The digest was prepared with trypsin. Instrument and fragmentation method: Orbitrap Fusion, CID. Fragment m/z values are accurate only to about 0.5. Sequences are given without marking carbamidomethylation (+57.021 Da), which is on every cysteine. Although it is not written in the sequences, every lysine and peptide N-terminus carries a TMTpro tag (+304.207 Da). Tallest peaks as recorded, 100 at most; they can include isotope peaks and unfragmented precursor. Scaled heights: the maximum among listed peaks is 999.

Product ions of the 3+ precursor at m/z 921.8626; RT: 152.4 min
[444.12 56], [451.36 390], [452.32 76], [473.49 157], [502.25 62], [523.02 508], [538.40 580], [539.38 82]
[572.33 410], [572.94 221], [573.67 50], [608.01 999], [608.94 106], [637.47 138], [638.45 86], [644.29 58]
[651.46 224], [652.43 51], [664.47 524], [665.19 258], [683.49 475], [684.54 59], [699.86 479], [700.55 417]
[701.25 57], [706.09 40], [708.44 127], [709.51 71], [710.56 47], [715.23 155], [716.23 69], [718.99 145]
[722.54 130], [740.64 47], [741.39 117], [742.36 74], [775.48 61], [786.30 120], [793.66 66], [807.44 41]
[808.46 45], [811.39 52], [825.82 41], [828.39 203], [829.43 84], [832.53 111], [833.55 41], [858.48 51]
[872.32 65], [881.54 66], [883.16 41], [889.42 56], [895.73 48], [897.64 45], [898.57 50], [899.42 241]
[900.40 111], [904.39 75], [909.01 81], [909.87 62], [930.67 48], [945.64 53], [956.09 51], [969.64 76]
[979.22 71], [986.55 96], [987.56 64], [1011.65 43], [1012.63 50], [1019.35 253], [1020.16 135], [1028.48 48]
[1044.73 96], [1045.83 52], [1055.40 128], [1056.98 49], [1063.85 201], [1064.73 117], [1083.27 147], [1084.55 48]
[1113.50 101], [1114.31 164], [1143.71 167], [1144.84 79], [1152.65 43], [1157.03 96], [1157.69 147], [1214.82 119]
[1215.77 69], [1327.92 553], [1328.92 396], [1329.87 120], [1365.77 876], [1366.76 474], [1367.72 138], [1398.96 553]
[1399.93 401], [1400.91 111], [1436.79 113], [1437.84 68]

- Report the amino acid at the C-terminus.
  Lysine (K)

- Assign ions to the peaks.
  451.36: y1, 538.40: y2, 651.46: y3, 722.54: y4, 793.66: y5, 1365.77: y10, 683.49: y10++, 1436.79: y11, 718.99: y11++, 832.53: b5, 945.64: b6, 473.49: b6++, 1044.73: b7, 523.02: b7++, 1143.71: b8, 1214.82: b9, 608.01: b9++, 1327.92: b10, 664.47: b10++, 1398.96: b11, 699.86: b11++, 828.39: b13++, 1157.03: b20++, 1012.63: b17-H2O++, 452.32: y1 isotope, 539.38: y2 isotope, 652.43: y3 isotope, 833.55: b5 isotope, 1045.83: b7 isotope, 1144.84: b8 isotope, 1215.77: b9 isotope, 1328.92: b10 isotope, 1366.76: y10 isotope, 1399.93: b11 isotope, 1437.84: y11 isotope

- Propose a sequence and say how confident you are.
  LSVLDLVVALAPCADEAAISK (confidence 0.99)

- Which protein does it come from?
  RRP12-like protein (RRP12, Q5JTH9), residues 751 to 771.

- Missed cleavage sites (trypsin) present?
  No, none.

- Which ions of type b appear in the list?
  b5, b6, b7, b8, b9, b10, b11, b13 and b20.

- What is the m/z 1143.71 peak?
  The ion b8 accounts for m/z 1143.71: the first 8 residues (LSVLDLVV), charge 1+.